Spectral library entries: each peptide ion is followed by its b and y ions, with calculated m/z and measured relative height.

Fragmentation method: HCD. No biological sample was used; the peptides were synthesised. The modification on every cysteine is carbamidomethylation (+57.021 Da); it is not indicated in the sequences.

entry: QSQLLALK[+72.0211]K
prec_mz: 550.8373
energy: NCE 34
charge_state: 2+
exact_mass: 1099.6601
mzs: [147.113,216.098,344.156,347.229,457.241,460.313,531.350,644.434,757.518,972.609]
intensities: [619,245,169,912,32,439,1000,866,387,136]
label: ["y1","b2","b3","y2","b4","y3","y4","y5","y6","y8"]

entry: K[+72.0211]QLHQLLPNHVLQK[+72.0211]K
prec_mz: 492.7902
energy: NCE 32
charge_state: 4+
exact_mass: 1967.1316
mzs: [147.113,290.166,329.182,347.229,354.195,410.737,412.753,427.907,442.266,509.632,518.301,547.326,572.827,574.843,579.325,588.372,641.357,687.440,707.383,820.468,820.486,824.499,933.552,938.542,1035.595,1144.647,1148.679,1380.775]
intensities: [692,370,141,273,350,231,100,181,111,260,1000,32,63,224,127,719,63,454,181,75,75,99,138,35,243,71,50,26]
label: ["y1","b4 2+","b2","y2","b5 2+","b6 2+","y6 2+","b10 3+","b3","y12 3+","y8 2+","y13 3+","b9 2+","y9 2+","b4","y4","b10 2+","y5","b5","b6","y13 2+","y6","b7","y7","y8","b9","y9","b11"]

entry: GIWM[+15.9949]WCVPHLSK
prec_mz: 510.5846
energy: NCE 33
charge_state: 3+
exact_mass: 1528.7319
mzs: [147.113,171.113,234.145,291.174,347.229,484.288,581.341,680.409]
intensities: [383,179,200,90,241,150,1000,236]
label: ["y1","b2","y2","y5 2+","y3","y4","y5","y6"]

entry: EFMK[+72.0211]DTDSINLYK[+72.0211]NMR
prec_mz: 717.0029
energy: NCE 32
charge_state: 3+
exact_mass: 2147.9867
mzs: [175.119,210.605,277.118,306.159,310.663,392.195,408.159,420.202,448.737,505.758,513.708,608.275,620.318,627.271,683.813,783.382,824.349,865.403,871.425,896.466,922.425,939.376,1010.509,1026.408,1139.493,1210.625,1253.535,1366.620,1529.683,1541.726]
intensities: [650,10,181,104,5,157,100,213,39,13,25,80,763,11,11,1000,31,16,69,344,3,42,549,88,3,17,19,45,10,5]
label: ["y1","y3 2+","b2","y2","y4 2+","y5 2+","b3","y3","y6 2+","y7 2+","b8 2+","b4","y4","b10 2+","b11 2+","y5","b6","b13 2+","y13 2+","y6","b14 2+","b7","y7","b8","b9","y9","b10","b11","b12","y12"]